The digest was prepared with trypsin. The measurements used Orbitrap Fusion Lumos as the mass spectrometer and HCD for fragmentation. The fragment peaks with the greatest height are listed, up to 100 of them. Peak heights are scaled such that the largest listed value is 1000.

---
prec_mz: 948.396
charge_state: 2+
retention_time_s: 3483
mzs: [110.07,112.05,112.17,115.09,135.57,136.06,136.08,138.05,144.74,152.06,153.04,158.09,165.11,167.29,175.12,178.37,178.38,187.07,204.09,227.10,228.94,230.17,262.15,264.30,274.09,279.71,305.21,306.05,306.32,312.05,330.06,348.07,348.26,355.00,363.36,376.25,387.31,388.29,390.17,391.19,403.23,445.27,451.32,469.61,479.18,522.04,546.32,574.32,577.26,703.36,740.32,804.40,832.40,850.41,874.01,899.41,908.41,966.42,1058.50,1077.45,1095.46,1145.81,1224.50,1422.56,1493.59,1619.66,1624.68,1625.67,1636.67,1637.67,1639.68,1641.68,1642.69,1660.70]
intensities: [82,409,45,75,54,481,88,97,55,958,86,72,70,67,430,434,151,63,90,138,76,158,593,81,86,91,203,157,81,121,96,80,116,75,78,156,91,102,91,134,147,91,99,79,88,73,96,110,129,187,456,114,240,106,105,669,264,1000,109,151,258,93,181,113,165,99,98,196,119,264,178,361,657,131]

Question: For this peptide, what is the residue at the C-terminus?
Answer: It is arginine (R).

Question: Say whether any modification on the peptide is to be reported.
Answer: Yes - a TMTpro tag on the N-terminus and phosphorylation on S2.

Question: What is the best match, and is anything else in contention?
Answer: (+304.21)-AS(+79.97)EEEPEYGEESR (secure, 99%)

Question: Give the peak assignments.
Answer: immonium Y 136.08, y1-NH3 158.09, y1 175.12, y2 262.15, intact tag 305.21, a1 348.26, b1 376.25, PEY internal 390.17, y3 391.19, b2-H3PO4 445.27, EYGE internal 479.18, b3-H3PO4 574.32, y5 577.26, b4-H3PO4 703.36, y6 740.32, b5-H3PO4 832.40, p-H3PO4^2+ 899.41, y8 966.42, b7-H3PO4 1058.50, y9-H2O 1077.45, y9 1095.46, y10 1224.50, y12-H3PO4 1422.56

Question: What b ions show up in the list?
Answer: b1.

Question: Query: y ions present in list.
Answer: y1, y2, y3, y5, y6, y8, y9 and y10.